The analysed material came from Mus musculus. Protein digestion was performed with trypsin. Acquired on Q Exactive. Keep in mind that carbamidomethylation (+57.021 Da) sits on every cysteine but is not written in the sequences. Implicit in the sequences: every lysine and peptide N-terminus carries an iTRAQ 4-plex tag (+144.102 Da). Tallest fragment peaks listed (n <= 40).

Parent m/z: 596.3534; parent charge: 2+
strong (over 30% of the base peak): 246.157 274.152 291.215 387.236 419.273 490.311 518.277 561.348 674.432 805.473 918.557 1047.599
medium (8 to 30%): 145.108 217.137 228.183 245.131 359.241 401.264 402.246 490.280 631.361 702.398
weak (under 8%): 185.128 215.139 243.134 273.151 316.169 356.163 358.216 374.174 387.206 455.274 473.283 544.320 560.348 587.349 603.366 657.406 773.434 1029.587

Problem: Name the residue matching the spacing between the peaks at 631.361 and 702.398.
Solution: The two peaks differ by 71.037; this matches alanine (A), residue mass 71.037.

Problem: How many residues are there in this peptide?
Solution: A total of 8 residues.

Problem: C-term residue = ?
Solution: Lysine (K).

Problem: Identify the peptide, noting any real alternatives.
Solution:
- EIMIAAQK	0.99

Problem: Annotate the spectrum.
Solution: 561.348 [y4], 274.152 [b1], 518.277 [b3], 387.236 [b2], 291.215 [y1], 490.311 [y3], 674.432 [y5], 805.473 [y6], 246.157 [a1], 918.557 [y7], 419.273 [y2], 631.361 [b4], 402.246 [y2-NH3], 145.108 [tag ion], 702.398 [b5], 401.264 [y2-H2O], 490.280 [a3], 359.241 [a2], 245.131 [internal IM], 217.137 [internal IM-CO], 603.366 [a4], 316.169 [internal MIA], 773.434 [b6], 544.320 [y4-NH3], 387.206 [internal MIAA], 587.349 [precursor-H2O++], 657.406 [y5-NH3], 358.216 [internal IMI], 473.283 [y3-NH3], 185.128 [internal IA]

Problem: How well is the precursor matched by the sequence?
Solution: m/z calculated: 596.3541. Resulting error: -1.2 ppm.

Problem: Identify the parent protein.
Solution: Cytochrome c oxidase subunit 5B, mitochondrial (Cox5b, P19536), residues 49 to 56; the same sequence is also encoded elsewhere (other genes: 1).

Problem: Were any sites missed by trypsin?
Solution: No, none.